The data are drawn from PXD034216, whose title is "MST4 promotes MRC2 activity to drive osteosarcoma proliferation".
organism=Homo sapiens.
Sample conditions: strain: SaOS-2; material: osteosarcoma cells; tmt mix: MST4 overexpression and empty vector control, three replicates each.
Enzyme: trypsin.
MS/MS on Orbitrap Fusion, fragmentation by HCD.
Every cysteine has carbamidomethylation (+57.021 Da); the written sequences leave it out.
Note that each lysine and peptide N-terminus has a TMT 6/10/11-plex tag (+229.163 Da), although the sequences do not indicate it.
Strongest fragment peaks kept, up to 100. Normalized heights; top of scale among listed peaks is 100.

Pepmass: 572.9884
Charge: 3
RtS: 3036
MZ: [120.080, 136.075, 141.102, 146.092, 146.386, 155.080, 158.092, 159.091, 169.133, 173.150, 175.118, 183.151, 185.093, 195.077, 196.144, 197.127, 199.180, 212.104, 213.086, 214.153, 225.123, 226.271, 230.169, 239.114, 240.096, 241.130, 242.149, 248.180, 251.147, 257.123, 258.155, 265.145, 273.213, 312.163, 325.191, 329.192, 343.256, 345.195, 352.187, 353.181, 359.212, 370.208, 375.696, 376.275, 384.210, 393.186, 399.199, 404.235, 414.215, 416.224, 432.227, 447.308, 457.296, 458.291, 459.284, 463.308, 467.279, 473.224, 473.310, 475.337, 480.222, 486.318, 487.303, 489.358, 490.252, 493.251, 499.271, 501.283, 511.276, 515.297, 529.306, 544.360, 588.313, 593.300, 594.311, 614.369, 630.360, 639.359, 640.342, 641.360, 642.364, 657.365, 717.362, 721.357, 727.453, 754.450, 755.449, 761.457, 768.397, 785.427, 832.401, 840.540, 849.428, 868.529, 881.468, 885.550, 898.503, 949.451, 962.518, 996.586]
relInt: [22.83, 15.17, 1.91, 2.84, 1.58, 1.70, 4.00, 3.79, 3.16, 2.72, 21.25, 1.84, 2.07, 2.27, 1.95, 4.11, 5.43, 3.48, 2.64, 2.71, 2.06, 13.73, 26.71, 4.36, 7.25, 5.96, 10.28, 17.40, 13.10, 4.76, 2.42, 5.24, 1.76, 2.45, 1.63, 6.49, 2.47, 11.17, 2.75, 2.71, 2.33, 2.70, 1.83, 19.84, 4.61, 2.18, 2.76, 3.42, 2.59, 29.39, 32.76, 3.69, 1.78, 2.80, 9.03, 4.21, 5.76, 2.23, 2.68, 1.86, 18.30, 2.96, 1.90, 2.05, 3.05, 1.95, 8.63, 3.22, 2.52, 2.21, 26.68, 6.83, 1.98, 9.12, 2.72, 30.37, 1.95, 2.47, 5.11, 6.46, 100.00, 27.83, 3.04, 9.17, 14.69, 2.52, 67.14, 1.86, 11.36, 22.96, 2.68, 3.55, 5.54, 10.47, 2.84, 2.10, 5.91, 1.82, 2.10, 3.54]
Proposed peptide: DSPLLLQQISAM[Oxidation]R 99%
Elemental formula: C71[13C]4H130N19[15N]O23S
Calculated monoisotopic mass: 1715.9443 Da
Precursor error: -0.5 ppm
Matched intensity: 61%
Cleavages seen: 10 of 12
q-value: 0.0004
Protein match: Dynactin subunit 1 (DCTN1, Q14203)
Residues: 1089-1101
Species: Homo sapiens
Order not fixed by the main ion series: P3-L4, A11-M12
Fragment ions: y1-NH3+ 158.092, y1+ 175.118, cleaved tag 230.169, y2-CH4SO+ 258.155, y3-CH4SO+ 329.192, b1+ 345.195, int. LQQ 370.208, y3+ 393.186, a2+ 404.235, b2-H2O+ 414.215, y4-CH4SO+ 416.224, b2+ 432.227, y4+ 480.222, a3+ 501.283, b3-H2O+ 511.276, y5-CH4SO+ 529.306, y5+ 593.300, a4+ 614.369, b4+ 642.364, y6-CH4SO+ 657.365, y6+ 721.357, a5+ 727.453, b5+ 755.449, y7-CH4SO+ 785.427, y7-NH3+ 832.401, a6+ 840.540, y7+ 849.428, b6+ 868.529, y8-CH4SO+ 898.503, y8+ 962.518, b7+ 996.586